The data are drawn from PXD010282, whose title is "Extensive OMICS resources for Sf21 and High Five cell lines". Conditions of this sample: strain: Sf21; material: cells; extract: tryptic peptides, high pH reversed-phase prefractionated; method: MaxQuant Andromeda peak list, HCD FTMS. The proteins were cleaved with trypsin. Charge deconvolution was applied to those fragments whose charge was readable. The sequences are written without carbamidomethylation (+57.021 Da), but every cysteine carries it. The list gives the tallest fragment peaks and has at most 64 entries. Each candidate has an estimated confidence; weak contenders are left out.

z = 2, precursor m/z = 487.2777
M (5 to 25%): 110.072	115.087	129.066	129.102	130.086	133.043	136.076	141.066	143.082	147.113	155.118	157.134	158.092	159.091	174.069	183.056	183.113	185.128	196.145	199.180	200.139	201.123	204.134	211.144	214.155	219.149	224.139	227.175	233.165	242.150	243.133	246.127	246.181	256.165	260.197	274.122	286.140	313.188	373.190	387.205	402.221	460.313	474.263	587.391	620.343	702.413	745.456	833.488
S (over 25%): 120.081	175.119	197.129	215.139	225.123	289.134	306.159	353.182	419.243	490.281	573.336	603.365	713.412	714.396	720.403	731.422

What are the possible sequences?
  ELQLAIMR	99%

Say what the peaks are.
157.134 -> int. LA-CO, 158.092 -> y1-NH3+, 175.119 -> y1+, 185.128 -> int. LA, 214.155 -> int. LQ-CO, 215.139 -> a2+, 225.123 -> b2-H2O+, 242.150 -> int. LQ, 243.133 -> b2+, 289.134 -> y2-NH3+, 306.159 -> y2+, 313.188 -> int. QLA, 353.182 -> b3-H2O+, 402.221 -> y3-NH3+, 419.243 -> y3+, 490.281 -> y4+, 603.365 -> y5+, 714.396 -> y6-NH3+, 731.422 -> y6+

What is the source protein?
Protein purity of essence isoform X1 (LOC118262946, A0A9R0DUV4, Spodoptera frugiperda), residues 3080 to 3087 (other genes whose proteins hold it: 3).

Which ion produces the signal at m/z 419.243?
What appears at m/z 419.243 is y3+, namely the last 3 residues (IMR), charge 1+.

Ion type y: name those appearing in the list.
y1, y2, y3, y4, y5 and y6.